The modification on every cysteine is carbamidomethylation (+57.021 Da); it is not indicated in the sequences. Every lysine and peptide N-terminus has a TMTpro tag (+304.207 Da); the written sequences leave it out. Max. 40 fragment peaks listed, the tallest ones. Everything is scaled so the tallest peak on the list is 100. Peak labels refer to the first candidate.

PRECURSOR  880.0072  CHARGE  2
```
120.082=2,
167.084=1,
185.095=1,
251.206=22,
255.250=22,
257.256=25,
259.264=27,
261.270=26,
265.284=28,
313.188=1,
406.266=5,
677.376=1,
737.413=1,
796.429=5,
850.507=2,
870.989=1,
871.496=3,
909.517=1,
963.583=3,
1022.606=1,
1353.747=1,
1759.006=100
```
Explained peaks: {"796.43": "y4", "909.52": "y5 +I", "1022.61": "y6 +L", "1353.75": "y9 +PSF", "677.38": "y9^2+", "406.27": "b1 +T", "737.41": "b4 +PSF", "850.51": "b5 +L", "963.58": "b6 +I", "870.99": "prec-H2O^2+", "871.50": "prec-NH3^2+", "1759.01": "prec", "120.08": "imm(F)"}
Suggested sequence: TPSFLIACNK
Match confidence: 90%
Formula: C67[13C]14H133N15[15N]4O21S
Precursor error: +0.2 ppm
Intensity explained: 45%
Observed mass: 1758.000 Da
Order taken from the database: P2-F4, A7-K10

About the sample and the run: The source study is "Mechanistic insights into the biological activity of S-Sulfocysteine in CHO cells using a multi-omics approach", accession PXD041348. Sampled organism(s): Cricetulus griseus. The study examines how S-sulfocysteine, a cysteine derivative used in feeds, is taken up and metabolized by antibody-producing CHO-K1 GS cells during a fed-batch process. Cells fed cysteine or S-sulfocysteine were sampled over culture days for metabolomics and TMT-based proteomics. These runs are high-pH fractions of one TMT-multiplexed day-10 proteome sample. The sample: run type: fraction series; strain: CHO-K1 GS; material: cells; extract: tryptic peptides, high pH reversed-phase fraction; fraction: fraction 4. For digestion, trypsin was used. The spectra were recorded on timsTOF Pro.